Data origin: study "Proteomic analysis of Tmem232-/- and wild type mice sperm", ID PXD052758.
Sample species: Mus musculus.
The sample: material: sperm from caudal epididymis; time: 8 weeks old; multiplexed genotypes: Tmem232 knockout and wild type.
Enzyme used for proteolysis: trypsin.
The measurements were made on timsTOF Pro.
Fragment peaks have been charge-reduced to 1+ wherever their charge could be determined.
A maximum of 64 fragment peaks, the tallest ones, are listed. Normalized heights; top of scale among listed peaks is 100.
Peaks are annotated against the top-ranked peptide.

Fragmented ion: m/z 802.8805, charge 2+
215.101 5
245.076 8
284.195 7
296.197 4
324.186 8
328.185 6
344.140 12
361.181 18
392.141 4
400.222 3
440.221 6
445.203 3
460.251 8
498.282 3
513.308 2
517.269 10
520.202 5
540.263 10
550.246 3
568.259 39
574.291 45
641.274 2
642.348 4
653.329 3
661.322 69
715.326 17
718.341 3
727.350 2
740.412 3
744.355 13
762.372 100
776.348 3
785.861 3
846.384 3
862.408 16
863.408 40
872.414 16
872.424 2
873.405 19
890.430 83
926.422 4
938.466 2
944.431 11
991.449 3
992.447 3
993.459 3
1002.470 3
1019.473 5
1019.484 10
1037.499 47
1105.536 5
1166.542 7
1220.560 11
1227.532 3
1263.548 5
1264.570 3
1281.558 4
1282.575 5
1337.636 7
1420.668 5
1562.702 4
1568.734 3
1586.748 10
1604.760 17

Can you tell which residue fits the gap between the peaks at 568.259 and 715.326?
A residue mass of 147.068, that of phenylalanine (F), matches the observed gap of 147.067.

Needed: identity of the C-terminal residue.
R, that is, arginine.

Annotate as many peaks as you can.
361.18 y3 | 460.25 y4 | 517.27 y5 | 574.29 y6 | 661.32 y7 | 762.37 y8 | 890.43 y9 | 1037.50 y10 | 1166.54 y11 | 1281.56 y12 | 324.19 b3 | 568.26 b5 | 715.33 b6 | 944.43 b8 | 744.36 y8-H2O | 872.42 y9-H2O | 873.41 y9-NH3 | 1019.48 y10-H2O | 1263.55 y12-H2O | 550.25 b5-H2O | 926.42 b8-H2O | 296.20 a3 | 540.26 a5 | 215.10 internal VD | 245.08 internal DE | 328.19 internal LVD | 392.14 internal DEF | 520.20 internal DEFQ

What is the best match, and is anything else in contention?
[Gln->pyro-Glu]-QLVDEFQTSGGVGER
Confidence: confident

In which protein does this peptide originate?
Carnitine O-acetyltransferase (Crat, P47934), residues 68 to 82.

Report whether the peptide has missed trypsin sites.
None.

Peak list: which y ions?
y3, y4, y5, y6, y7, y8, y9, y10, y11 and y12.

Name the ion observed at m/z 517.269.
Identity of m/z 517.269: y5 - the last 5 residues (GVGER), charge 1+.